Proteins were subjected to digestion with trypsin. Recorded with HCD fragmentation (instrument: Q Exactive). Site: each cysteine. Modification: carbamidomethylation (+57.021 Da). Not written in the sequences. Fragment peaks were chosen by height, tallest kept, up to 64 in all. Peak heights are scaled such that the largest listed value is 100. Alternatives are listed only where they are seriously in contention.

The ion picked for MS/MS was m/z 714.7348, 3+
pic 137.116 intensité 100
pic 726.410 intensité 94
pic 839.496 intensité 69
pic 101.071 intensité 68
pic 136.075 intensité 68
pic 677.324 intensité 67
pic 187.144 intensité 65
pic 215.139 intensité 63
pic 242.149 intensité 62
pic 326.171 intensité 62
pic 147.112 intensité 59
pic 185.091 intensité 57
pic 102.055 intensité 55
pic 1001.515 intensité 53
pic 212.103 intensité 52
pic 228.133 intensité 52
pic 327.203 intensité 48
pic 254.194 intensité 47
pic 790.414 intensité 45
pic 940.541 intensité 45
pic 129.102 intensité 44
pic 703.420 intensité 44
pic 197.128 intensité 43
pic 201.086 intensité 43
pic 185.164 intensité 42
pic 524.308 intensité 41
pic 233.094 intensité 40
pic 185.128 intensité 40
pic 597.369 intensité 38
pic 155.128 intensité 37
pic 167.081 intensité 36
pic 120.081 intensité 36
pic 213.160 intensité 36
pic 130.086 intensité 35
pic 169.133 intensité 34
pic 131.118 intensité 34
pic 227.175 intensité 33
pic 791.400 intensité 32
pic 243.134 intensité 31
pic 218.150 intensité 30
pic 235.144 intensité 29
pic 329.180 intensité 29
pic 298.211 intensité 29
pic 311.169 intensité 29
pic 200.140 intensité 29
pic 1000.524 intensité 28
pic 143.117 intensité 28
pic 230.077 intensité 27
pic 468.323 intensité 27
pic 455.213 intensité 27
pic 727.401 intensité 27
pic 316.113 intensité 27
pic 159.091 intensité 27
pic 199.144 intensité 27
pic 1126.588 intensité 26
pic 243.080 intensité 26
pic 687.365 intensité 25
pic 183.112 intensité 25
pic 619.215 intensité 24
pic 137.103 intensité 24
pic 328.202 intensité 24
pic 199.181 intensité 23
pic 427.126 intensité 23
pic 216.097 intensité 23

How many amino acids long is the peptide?
The peptide is 19 residues long.

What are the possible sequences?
{"LQK[Label:13C(6)15N(2)]PVEIAEDATLEETLVK[Label:13C(6)15N(2)]": 0.99}

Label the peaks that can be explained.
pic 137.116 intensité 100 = y1-H2O
pic 726.410 intensité 94 = y6
pic 839.496 intensité 69 = y7
pic 101.071 intensité 68 = Q immonium
pic 136.075 intensité 68 = ?
pic 677.324 intensité 67 = ?
pic 187.144 intensité 65 = ?
pic 215.139 intensité 63 = ?
pic 242.149 intensité 62 = b2
pic 326.171 intensité 62 = ?
pic 147.112 intensité 59 = ?
pic 185.091 intensité 57 = ?
pic 102.055 intensité 55 = E immonium
pic 1001.515 intensité 53 = ?
pic 212.103 intensité 52 = ?
pic 228.133 intensité 52 = ?
pic 327.203 intensité 48 = ?
pic 254.194 intensité 47 = y2
pic 790.414 intensité 45 = ?
pic 940.541 intensité 45 = y8
pic 129.102 intensité 44 = ?
pic 703.420 intensité 44 = b6
pic 197.128 intensité 43 = ?
pic 201.086 intensité 43 = ?
pic 185.164 intensité 42 = ?
pic 524.308 intensité 41 = ?
pic 233.094 intensité 40 = ?
pic 185.128 intensité 40 = ?
pic 597.369 intensité 38 = y5
pic 155.128 intensité 37 = y1
pic 167.081 intensité 36 = ?
pic 120.081 intensité 36 = ?
pic 213.160 intensité 36 = ?
pic 130.086 intensité 35 = ?
pic 169.133 intensité 34 = ?
pic 131.118 intensité 34 = ?
pic 227.175 intensité 33 = ?
pic 791.400 intensité 32 = ?
pic 243.134 intensité 31 = ?
pic 218.150 intensité 30 = ?
pic 235.144 intensité 29 = ?
pic 329.180 intensité 29 = ?
pic 298.211 intensité 29 = ?
pic 311.169 intensité 29 = ?
pic 200.140 intensité 29 = ?
pic 1000.524 intensité 28 = ?
pic 143.117 intensité 28 = ?
pic 230.077 intensité 27 = ?
pic 468.323 intensité 27 = y4
pic 455.213 intensité 27 = ?
pic 727.401 intensité 27 = ?
pic 316.113 intensité 27 = ?
pic 159.091 intensité 27 = ?
pic 199.144 intensité 27 = ?
pic 1126.588 intensité 26 = ?
pic 243.080 intensité 26 = ?
pic 687.365 intensité 25 = ?
pic 183.112 intensité 25 = ?
pic 619.215 intensité 24 = ?
pic 137.103 intensité 24 = ?
pic 328.202 intensité 24 = ?
pic 199.181 intensité 23 = ?
pic 427.126 intensité 23 = ?
pic 216.097 intensité 23 = ?

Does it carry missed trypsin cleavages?
No missed sites.

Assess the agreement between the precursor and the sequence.
Taking 714.7340 as the calculated m/z, the error equals +1.1 ppm.

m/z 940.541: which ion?
m/z 940.541 represents y8, namely the last 8 residues (TLEETLVK), charge 1+.

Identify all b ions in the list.
b2 and b6.